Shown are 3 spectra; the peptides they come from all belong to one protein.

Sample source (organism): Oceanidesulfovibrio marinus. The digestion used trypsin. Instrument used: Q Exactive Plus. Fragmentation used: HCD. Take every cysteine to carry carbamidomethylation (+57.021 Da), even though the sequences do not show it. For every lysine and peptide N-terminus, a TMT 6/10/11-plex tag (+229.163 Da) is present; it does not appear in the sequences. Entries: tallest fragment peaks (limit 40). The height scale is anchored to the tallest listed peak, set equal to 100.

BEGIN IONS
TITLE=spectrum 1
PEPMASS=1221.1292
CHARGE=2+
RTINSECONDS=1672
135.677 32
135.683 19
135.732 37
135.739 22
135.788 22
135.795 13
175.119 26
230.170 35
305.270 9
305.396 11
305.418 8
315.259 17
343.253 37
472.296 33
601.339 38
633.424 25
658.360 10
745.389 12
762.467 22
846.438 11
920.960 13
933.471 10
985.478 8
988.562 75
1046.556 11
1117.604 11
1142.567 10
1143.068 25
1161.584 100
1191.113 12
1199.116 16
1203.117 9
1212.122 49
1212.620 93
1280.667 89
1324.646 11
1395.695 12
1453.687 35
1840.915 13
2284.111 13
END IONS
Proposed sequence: IEEGSTSLDYEPEETKR
Confidence: confident, 99%
Marked peaks: 175.119 y1 | 230.170 cleaved tag | 315.259 a1 | 343.253 b1 | 472.296 b2 | 601.339 b3 | 633.424 y3 | 658.360 b4 | 745.389 b5 | 762.467 y4 | 846.438 b6 | 920.960 y14(2+) | 933.471 b7 | 985.478 y15(2+) | 988.562 y6 | 1046.556 b8 | 1117.604 y7 | 1161.584 b9 | 1212.122 prec-18(2+) | 1212.620 prec-17(2+) | 1280.667 y8 | 1324.646 b10 | 1395.695 y9 | 1453.687 b11 | 1840.915 y14

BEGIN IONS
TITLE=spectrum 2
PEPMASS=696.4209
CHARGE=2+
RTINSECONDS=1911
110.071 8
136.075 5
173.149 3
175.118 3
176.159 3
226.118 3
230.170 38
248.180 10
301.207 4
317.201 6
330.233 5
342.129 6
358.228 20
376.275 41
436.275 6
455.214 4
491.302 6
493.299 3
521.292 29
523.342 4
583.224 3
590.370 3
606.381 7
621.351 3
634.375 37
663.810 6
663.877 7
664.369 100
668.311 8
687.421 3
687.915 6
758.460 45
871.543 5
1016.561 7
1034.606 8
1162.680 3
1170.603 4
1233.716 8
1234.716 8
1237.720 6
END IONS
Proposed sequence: QYIPAVDK
Confidence: confident, 99%
Marked peaks: 136.075 imm. Y | 230.170 cleaved tag | 330.233 a1 | 358.228 b1 | 376.275 y1 | 436.275 y6(2+) | 491.302 y2 | 493.299 a2 | 521.292 b2 | 590.370 y3 | 606.381 a3 | 634.375 b3 | 758.460 y5 | 871.543 y6 | 1016.561 b7 | 1034.606 y7

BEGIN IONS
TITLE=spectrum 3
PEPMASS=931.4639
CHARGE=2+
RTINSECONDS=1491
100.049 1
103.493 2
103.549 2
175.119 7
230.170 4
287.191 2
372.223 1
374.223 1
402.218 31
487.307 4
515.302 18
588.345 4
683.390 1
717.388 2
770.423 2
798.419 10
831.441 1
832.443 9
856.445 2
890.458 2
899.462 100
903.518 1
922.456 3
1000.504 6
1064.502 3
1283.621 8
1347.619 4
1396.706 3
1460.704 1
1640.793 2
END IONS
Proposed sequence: GDIPADM(ox)AEEAQTLR
Confidence: confident, 99%
Marked peaks: 175.119 y1 | 230.170 cleaved tag | 287.191 b1 | 372.223 y3-17 | 374.223 a2 | 402.218 b2 | 487.307 a3 | 515.302 b3 | 588.345 y5 | 683.390 b5 | 717.388 y6 | 770.423 a6 | 798.419 b6 | 899.462 y8-18 | 922.456 prec-18(2+) | 1000.504 y9-64 | 1064.502 y9 | 1283.621 y12-64 | 1347.619 y12 | 1396.706 y13-64 | 1460.704 y13

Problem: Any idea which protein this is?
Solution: Elongation factor G (fusA, A0A6P1ZPD8).

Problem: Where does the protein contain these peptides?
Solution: IEEGSTSLDYEPEETKR (41-57), GDIPADMAEEAQTLR (193-207), QYIPAVDK (527-534).

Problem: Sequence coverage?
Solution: Residue count: 40 covered of 686 total (6%).